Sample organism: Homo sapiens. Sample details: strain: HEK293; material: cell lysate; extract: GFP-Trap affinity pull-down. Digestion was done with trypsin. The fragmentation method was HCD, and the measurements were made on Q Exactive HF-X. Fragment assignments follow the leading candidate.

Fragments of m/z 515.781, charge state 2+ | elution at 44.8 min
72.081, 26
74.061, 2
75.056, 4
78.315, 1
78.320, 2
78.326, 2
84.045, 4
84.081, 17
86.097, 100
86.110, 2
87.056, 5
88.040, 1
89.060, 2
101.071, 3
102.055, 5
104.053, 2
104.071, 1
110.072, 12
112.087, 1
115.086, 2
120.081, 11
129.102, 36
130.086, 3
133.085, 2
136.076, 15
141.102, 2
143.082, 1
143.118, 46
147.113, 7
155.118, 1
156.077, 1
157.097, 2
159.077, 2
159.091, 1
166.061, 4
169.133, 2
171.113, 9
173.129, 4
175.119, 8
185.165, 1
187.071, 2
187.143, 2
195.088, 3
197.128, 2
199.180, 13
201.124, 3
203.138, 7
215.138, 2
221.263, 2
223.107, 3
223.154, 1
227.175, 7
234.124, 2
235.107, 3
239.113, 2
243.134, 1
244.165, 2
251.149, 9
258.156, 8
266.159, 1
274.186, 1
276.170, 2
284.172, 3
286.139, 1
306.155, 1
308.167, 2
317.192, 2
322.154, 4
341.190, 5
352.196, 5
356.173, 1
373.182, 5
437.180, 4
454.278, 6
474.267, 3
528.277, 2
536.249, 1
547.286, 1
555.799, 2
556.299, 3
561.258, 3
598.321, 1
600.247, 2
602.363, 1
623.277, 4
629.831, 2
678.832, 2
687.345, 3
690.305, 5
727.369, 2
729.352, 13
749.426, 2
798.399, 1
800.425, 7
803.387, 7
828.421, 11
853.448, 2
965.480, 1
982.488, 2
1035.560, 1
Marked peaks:
- 72.081: immonium V
- 84.045: immonium E-H2O
- 84.081: immonium K-NH3
- 86.097: immonium L/I
- 101.071: immonium Q
- 102.055: immonium E
- 112.087: immonium R-NH3
- 175.119: y1
- 561.258: y4
- 690.305: y5
- 803.387: y6
Likeliest peptide: KVIEEEQR
Probability: 0.70